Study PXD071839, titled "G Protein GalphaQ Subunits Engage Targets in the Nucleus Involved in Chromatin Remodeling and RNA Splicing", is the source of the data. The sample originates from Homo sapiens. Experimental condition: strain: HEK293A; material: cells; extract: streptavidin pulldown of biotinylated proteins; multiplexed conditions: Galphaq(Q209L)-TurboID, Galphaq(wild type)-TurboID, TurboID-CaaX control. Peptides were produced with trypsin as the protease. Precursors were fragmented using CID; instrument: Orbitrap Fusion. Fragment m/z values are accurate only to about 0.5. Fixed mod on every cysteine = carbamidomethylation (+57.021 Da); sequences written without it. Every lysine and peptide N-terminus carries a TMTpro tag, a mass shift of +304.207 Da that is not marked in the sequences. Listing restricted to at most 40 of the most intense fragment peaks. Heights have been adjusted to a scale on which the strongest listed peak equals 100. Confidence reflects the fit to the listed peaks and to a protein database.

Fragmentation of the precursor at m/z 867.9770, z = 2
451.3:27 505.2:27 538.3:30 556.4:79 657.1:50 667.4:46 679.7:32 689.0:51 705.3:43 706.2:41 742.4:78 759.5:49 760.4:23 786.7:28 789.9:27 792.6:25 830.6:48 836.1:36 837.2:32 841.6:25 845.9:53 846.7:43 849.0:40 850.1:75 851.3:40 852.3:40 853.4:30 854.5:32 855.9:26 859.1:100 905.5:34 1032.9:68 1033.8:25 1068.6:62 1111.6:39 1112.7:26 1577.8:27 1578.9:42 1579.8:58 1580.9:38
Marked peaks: y(1) +K at 451.3, y(2) +S at 538.3, y(3) +Q(+0.98) at 667.4, y(4) +Y at 830.6, b(2) +AE at 505.2, b(4) +AE at 705.3, b(5) +S at 792.6, b(6) +L at 905.5, b(7) +Y at 1068.6, p-18^2 at 859.1
Assignment: AEAESLYQ(+0.98)SK
Probability correct: 98%
Runners-up: none close
Chemical formula: C64[13C]14H125N13[15N]4O26
Intensity explained: 26%
Bond coverage: 7 of 9
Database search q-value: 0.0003
Residues whose order the peaks leave open: A1-E2, A3-E4